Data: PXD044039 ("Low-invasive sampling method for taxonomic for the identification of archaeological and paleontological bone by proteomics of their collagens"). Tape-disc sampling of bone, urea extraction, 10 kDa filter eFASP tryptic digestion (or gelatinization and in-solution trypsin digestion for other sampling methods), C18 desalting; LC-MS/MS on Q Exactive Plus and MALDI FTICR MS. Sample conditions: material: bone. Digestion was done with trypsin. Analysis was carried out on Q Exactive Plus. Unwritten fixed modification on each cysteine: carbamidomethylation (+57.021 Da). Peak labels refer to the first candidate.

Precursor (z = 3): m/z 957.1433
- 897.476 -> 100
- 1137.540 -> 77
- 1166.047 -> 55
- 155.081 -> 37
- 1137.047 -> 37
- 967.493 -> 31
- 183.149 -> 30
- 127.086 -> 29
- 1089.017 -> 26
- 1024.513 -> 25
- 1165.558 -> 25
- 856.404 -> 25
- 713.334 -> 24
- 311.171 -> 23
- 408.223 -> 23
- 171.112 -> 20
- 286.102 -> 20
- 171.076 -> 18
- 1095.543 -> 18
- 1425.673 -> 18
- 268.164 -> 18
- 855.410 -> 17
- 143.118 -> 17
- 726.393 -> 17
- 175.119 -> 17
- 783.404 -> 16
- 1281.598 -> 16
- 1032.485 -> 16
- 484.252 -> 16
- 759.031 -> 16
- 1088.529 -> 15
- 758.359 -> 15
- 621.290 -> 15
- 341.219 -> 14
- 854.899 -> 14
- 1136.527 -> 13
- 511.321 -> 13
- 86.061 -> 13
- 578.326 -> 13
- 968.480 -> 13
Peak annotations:
  127.086 int(GP-CO)
  143.118 a2
  155.081 int(GP)
  171.076 int(P[+15.9949]G)
  171.112 b2
  175.119 y1
  268.164 int(GPI)
  286.102 int(P[+15.9949]GD)
  311.171 b4-H2O
  408.223 b5-H2O
  484.252 y11(2+)
  578.326 b7-H2O
  726.393 y8
  783.404 y9
  967.493 y11
  1024.513 y12
  1032.485 y24(2+)
  1089.017 y25(2+)
  1095.543 y13
  1137.540 y26(2+)
  1166.047 y27(2+)
  1281.598 y15
Matches:
- GLTGPIGPP[+15.9949]GP[+15.9949]AGAP[+15.9949]GDKGEAGPSGPAGPTGAR (prob. 0.35)
Observed mass: 2868.408 Da